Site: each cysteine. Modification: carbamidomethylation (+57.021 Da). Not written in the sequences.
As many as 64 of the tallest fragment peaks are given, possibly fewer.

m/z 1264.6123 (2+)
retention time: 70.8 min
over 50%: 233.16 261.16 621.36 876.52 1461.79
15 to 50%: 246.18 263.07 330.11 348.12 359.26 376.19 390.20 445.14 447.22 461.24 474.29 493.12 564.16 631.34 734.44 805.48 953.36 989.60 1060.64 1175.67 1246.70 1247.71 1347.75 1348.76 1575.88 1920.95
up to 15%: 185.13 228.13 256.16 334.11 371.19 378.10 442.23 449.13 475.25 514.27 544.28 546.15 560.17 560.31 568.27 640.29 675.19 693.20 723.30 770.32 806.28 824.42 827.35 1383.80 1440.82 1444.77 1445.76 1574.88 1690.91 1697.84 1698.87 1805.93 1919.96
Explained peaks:
185.13,AI internal
228.13,IN internal
233.16,a_2+
246.18,y_2+
256.16,AIA internal
261.16,b_2+
263.07,M[+15.9949]D internal
330.11,EAM[+15.9949]-H2O internal
334.11,AM[+15.9949]D internal
348.12,EAM[+15.9949] internal
359.26,y_3+
371.19,ADAI internal
376.19,IFD internal
378.10,M[+15.9949]DD internal
390.20,b_3+
447.22,AIFD internal
449.13,AM[+15.9949]DD internal
461.24,b_4+
474.29,y_4+
475.25,FDIV internal
493.12,M[+15.9949]DDD internal
544.28,b_5-CH4SO+
621.36,y_5+
723.30,b_6+
734.44,y_6+
805.48,y_7+
876.52,y_8+
953.36,b_8+
989.60,y_9+
1060.64,y_10+
1175.67,y_11+
1246.70,y_12+
1247.71,y_12+ isotope
1347.75,y_13+
1348.76,y_13+ isotope
1444.77,y_14-NH3+
1461.79,y_14+
1574.88,y_15+
1575.88,y_15+ isotope
1919.96,y_18+
1920.95,y_18+ isotope
Assignment: FIEAM[+15.9949]DDDINTADAIAAIFDIVK with an M+1 precursor - 85%
Modified residues: oxidation on M5
Bond coverage: 19 of 22
Precursor neutral mass: 2527.210 Da (M+1 peak)

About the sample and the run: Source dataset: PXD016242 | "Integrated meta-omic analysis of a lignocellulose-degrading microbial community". Digestion of the proteins employed trypsin. The mass spectrometer used was Q Exactive, with HCD as the fragmentation method.